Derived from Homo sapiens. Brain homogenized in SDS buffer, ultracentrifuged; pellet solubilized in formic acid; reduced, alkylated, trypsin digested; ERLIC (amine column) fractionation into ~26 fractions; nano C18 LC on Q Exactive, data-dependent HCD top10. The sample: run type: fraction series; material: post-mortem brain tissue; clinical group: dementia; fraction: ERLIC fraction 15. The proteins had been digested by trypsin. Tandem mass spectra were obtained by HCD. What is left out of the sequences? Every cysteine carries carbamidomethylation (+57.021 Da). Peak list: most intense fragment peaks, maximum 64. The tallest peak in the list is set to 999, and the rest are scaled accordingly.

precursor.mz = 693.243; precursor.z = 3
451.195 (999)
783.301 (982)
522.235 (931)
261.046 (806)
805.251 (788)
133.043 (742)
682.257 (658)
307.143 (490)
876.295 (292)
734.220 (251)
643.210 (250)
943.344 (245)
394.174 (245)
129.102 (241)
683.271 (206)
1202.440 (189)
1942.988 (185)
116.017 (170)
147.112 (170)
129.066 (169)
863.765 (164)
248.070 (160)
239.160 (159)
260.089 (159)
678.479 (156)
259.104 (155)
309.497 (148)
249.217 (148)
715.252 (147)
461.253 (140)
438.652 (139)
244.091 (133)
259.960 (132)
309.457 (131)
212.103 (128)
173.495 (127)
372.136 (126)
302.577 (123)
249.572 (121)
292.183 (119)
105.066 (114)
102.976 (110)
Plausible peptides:
1. DPNCSCAAGDSCTCAGSCK	very strong, 99%
Modifications: only the fixed ones
Calculated mass: 2076.7064 Da
Bonds covered: 11 of 18
From protein: Metallothionein-2 (MT2A, P02795)
Taxon: Homo sapiens
Neutral mass: 2076.707 Da
Residues whose order the peaks leave open: D1-C6, G9-S11
Peak annotations: 129.066: int. AG, 129.102: y1-H2O, 133.043: imm. C(cam), 147.112: y1, 212.103: int. PN, 244.091: int. AGD, 248.070: int. CS, 260.089: int. GDS, 307.143: y2, 394.174: y3, 451.195: y4, 522.235: y5, 682.257: y6, 734.220: b6, 783.301: y7, 805.251: b7, 876.295: b8, 943.344: y8, 1202.440: y11